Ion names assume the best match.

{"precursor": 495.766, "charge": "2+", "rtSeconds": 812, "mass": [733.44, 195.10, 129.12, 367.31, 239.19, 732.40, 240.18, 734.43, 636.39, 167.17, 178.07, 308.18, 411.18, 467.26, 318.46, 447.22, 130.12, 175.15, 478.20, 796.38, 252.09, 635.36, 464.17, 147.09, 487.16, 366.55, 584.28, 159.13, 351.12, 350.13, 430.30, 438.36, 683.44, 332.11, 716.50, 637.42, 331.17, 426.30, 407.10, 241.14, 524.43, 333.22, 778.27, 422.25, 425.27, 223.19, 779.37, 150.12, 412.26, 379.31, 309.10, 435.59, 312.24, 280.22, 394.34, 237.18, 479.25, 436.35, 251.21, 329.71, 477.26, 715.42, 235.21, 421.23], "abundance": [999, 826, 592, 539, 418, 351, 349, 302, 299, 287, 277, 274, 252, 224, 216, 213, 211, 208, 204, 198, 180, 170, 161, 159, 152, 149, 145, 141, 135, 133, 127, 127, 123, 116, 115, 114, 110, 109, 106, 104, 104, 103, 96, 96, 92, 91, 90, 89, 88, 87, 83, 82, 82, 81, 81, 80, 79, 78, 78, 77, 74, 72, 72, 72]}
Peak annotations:
  147.09 y(1)
  333.22 y(2)
  447.22 y(3)
  584.28 y(4)
  683.44 y(5)
  796.38 y(6)
  467.26 y(7)^2+
  195.10 b(2)
  308.18 b(3)
  329.71 b(6)^2+
  129.12 y(1)-18
  167.17 a(2)
  280.22 a(3)
  159.13 Imm-W
Top candidate: GHIVHNWK
Confidence in the match: 99%
Calculated monoisotopic mass: 989.5195 Da
Matched intensity: 29%
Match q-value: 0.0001
Protein: Pleckstrin-2 (PLEK2, Q9NYT0)
Location: 15-22
Protein's organism: Homo sapiens
Order not shown by the fragments: none

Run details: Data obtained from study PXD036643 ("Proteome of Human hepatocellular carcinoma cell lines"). Sample: Homo sapiens. The sample: run type: fraction series; strain: HCCLM3; material: cultured cells; health: hepatocellular carcinoma; medium: DMEM with 10% fetal bovine serum; extract: whole-cell lysate tryptic peptides, high-pH reversed-phase fractionated; fraction: 4. Digestion enzyme: trypsin. The instrument in this experiment was Q Exactive HF; ions were fragmented by HCD. Fragment masses are of low resolution, good to about 0.5 m/z.